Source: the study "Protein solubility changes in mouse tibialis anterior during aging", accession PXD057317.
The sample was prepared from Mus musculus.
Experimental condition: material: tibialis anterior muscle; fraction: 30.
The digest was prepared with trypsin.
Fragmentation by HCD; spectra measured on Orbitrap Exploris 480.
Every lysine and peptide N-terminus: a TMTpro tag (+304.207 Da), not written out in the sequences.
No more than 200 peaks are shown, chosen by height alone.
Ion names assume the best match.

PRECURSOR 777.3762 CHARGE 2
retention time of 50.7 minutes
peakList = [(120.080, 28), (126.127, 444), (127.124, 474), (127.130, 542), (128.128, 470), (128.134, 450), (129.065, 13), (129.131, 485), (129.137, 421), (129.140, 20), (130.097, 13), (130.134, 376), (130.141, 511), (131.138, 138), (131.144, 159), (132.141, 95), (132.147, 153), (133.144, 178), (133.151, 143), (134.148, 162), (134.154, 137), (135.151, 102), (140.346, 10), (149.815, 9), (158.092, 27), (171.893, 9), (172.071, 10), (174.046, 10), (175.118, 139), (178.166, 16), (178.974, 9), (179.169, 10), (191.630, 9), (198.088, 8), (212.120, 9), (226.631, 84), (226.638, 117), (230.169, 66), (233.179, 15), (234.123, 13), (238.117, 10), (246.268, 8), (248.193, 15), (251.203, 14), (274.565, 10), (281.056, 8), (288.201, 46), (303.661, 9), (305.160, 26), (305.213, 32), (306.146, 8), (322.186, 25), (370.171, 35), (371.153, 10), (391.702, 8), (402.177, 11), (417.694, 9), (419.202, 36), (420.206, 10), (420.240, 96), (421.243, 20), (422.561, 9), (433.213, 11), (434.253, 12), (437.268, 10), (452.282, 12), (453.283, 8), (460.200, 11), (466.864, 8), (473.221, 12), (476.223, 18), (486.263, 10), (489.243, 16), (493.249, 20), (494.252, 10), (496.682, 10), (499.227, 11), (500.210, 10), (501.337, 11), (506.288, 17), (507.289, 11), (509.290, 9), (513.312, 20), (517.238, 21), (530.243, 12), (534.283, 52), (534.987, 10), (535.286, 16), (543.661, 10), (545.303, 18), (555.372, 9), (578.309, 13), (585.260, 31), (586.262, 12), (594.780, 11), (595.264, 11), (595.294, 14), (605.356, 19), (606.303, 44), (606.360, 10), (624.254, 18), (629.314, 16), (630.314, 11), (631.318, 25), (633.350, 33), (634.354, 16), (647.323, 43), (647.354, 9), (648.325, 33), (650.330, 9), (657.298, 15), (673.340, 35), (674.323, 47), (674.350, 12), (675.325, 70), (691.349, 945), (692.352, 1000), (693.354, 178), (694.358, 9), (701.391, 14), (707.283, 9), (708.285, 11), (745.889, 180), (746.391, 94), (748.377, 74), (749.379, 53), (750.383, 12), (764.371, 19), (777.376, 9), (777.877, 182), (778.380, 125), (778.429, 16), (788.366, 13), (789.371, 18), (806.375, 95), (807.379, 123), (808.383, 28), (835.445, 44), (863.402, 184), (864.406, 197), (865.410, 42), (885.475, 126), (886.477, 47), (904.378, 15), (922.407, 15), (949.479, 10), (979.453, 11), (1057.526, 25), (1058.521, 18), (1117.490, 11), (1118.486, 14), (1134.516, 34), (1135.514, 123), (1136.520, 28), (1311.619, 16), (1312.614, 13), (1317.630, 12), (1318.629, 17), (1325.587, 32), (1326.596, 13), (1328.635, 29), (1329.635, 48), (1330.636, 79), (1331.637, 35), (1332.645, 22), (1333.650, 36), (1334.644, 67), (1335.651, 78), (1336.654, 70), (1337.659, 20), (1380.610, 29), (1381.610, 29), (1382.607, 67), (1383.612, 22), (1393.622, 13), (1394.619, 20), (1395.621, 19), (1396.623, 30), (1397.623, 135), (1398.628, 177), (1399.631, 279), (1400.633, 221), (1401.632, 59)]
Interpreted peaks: 175.118 y1, 322.186 y2, 493.249 y4, 691.349 y6, 806.375 y7, 1134.516 y10, 420.240 b1, 534.283 b2, 633.350 b3, 748.377 b4, 863.402 b5, 158.092 y1-NH3, 305.160 y2-NH3, 419.202 y3-NH3, 476.223 y4-NH3, 673.340 y6-H2O, 674.323 y6-NH3, 788.366 y7-H2O, 904.378 y8-NH3, 1117.490 y10-NH3, 506.288 a2, 605.356 a3, 777.376 p^2, 370.171 internal-PTGN, 371.153 internal-DPTG, 517.238 internal-PTGNF, 120.080 imm F, 305.213 whole tag, 126.127 reporter ion, 127.124 reporter ion, 127.130 reporter ion, 128.128 reporter ion, 128.134 reporter ion, 129.131 reporter ion, 129.137 reporter ion, 129.140 reporter ion, 130.134 reporter ion, 130.141 reporter ion, 131.138 reporter ion, 131.144 reporter ion, 132.141 reporter ion, 132.147 reporter ion, 133.144 reporter ion, 133.151 reporter ion, 134.148 reporter ion, 134.154 reporter ion, 135.151 reporter ion, 420.206 y3-NH3 iso1, 421.243 b1 iso1, 494.252 y4 iso1, 507.289 a2 iso1, 535.286 b2 iso1, 606.360 a3 iso1, 634.354 b3 iso1, 749.379 b4 iso1, 750.383 b4 iso2, 864.406 b5 iso1, 865.410 b5 iso2, 1118.486 y10-NH3 iso1
Match: DNVDDPTGNFR (confidence 0.99)
Modified residues: only the fixed ones
Theoretical neutral mass: 1552.7442 Da
Intensity explained: 60%
Cleavages seen: 8 of 10
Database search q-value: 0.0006
Stretches of unproven order: P6-T7, G8-N9